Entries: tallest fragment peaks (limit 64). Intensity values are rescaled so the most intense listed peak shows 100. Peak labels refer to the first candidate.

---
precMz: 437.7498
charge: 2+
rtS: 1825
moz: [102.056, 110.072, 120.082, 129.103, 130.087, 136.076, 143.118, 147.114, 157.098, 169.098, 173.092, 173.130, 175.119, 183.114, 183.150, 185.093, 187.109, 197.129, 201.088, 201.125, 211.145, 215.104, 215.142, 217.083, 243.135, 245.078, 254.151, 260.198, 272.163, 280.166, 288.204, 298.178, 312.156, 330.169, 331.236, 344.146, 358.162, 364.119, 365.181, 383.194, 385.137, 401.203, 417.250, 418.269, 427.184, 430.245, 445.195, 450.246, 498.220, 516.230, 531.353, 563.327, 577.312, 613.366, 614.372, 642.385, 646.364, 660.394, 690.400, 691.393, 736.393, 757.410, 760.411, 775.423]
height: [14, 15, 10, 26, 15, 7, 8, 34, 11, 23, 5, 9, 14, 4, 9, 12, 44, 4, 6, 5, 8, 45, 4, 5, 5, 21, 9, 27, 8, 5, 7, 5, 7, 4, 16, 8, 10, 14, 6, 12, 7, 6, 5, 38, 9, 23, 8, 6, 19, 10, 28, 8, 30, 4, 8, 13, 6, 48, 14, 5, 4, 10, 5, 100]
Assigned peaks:
102.056 → imm. E
129.103 → y1-H2O
130.087 → y1-NH3
147.114 → y1
187.109 → a2
201.125 → y4-NH3 2+
215.104 → b2
217.083 → int. DE-CO
243.135 → int. EL
245.078 → int. DE
254.151 → int. LSA-H2O
260.198 → y2
272.163 → int. LSA
312.156 → int. ELS-H2O
330.169 → int. ELS
331.236 → y3
344.146 → b3
358.162 → int. DEL
401.203 → int. ELSA
418.269 → y4
445.195 → int. DELS
531.353 → y5
642.385 → y6-H2O
660.394 → y6
757.410 → y7-H2O
775.423 → y7
Peptide: VDELSALK, firm
Molecular formula: C38H67N9O14; Calculated mass: 873.4807 Da; Matched intensity: 61%; Cleavages seen: 7 of 7; Protein: tRNA threonylcarbamoyladenosine dehydratase 2 (TCD2, P36101); Observed mass: 873.485 Da; Residues the ladder does not order: none
Another precursor seems to contribute: SPIFPSAR, charge 2, m/z 437.74; its peaks: y1 175.119, b2 185.093, b3 298.178, y4 430.245, y5 577.312, y6 690.400

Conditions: The biological material was derived from Saccharomyces cerevisiae. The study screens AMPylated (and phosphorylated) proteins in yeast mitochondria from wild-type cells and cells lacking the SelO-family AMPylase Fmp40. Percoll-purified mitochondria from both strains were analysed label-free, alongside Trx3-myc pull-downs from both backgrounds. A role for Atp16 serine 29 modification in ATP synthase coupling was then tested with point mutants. Sample conditions: material: mitochondria; genotype: fmp40 deletion; method: Orbitrap Exploris 480, DDA positive mode. Protease: trypsin. Dissociation method: HCD.